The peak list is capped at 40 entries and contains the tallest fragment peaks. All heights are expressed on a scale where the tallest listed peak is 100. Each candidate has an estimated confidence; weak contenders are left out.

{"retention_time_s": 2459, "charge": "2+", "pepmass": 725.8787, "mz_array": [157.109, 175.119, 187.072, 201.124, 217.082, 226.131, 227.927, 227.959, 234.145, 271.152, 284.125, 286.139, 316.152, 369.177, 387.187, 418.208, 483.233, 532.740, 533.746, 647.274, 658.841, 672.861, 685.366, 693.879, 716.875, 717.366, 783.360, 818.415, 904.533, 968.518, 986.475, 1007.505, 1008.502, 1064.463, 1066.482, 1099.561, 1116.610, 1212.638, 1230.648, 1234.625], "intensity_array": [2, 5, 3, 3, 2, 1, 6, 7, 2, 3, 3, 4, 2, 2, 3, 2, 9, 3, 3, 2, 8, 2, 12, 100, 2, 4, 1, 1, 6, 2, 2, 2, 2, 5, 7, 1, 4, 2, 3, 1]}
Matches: {"RNPDYSIGM[Oxidation]LLR": "probable"}
Modifications: oxidation on M9
Observed mass: 1449.743 Da
Stretches of unproven order: R1-N2, P3-D4, Y5-L11
Fragment ions: 157.11: y1-H2O, 175.12: y1, 271.15: b2, 483.23: b4, 693.88: p-CH4SO++, 716.88: p-H2O++, 717.37: p-NH3++, 968.52: y8, 986.48: b9-CH4SO, 1099.56: b10-CH4SO, 1116.61: y10-CH4SO, 1212.64: b11-CH4SO, 1230.65: y11-CH4SO

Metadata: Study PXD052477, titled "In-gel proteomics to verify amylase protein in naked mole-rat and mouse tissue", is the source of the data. Organisms in this study: Mus musculus and Heterocephalus glaber. Experimental condition: extract: in-gel tryptic digest. For digestion, trypsin was used. Instrument: Orbitrap Exploris 480 (fragmentation by HCD).